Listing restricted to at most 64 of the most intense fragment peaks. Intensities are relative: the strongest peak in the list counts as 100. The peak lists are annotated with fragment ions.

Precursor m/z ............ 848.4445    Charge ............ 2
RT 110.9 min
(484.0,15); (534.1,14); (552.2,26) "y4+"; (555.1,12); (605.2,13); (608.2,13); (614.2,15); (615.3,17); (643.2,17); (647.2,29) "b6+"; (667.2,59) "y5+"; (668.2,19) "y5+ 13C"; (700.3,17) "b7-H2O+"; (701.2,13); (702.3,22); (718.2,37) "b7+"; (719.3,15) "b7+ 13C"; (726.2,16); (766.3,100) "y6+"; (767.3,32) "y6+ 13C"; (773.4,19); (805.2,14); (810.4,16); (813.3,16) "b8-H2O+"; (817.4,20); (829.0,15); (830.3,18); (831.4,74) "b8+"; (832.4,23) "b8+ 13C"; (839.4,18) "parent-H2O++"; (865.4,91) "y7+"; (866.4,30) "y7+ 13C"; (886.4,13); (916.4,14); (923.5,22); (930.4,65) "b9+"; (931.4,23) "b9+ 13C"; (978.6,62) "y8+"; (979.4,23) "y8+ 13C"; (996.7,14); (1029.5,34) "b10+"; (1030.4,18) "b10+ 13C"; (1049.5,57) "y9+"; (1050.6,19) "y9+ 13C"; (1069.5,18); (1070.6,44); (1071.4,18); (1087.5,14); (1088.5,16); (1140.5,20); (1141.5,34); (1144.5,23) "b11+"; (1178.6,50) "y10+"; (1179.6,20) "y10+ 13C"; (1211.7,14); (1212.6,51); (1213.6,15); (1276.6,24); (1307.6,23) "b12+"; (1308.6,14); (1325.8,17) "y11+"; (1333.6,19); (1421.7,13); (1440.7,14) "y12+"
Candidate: IAADFEALVVDYIEK - 0.99
Elemental formula: C79H122N16O25
Theoretical neutral mass: 1694.8767 Da
Mass error: -1.3 ppm
Share of listed intensity explained: 62%
Bond coverage: 10 of 14

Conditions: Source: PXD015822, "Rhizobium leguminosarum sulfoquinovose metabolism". This one is from Rhizobium cf. leguminosarum. Peptides were produced with trypsin as the protease. Instrument used: LTQ Orbitrap Elite. Fragmentation used: CID. Fragments were measured at unit resolution, so match them within 0.5 m/z.